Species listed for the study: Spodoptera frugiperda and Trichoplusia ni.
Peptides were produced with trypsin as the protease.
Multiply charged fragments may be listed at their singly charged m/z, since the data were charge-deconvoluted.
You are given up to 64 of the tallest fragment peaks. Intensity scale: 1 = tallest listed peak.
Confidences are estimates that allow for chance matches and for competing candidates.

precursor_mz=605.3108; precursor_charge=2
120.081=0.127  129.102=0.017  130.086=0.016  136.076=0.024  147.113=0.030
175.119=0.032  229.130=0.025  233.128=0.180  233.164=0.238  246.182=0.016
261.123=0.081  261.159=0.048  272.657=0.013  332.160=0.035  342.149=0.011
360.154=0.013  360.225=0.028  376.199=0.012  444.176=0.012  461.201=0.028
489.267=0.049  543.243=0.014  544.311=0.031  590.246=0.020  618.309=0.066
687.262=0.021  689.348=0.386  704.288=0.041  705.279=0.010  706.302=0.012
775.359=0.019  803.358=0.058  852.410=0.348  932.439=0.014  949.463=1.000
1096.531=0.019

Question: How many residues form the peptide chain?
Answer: 10 residues in total.

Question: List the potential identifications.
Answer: LFPYAEENVK [almost certain]

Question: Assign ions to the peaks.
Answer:
| m/z | ion |
|---|---|
| 120.081 | imm. F |
| 129.102 | y1-H2O+ |
| 130.086 | y1-NH3+ |
| 136.076 | imm. Y |
| 147.113 | y1+ |
| 233.128 | internal PY-CO |
| 233.164 | a2+ |
| 246.182 | y2+ |
| 261.123 | internal PY |
| 261.159 | b2+ |
| 332.160 | internal PYA |
| 360.225 | y3+ |
| 444.176 | internal AEEN |
| 461.201 | internal PYAE |
| 489.267 | y4+ |
| 590.246 | internal PYAEE |
| 618.309 | y5+ |
| 689.348 | y6+ |
| 704.288 | internal PYAEEN |
| 852.410 | y7+ |
| 932.439 | y8-NH3+ |
| 949.463 | y8+ |
| 1096.531 | y9+ |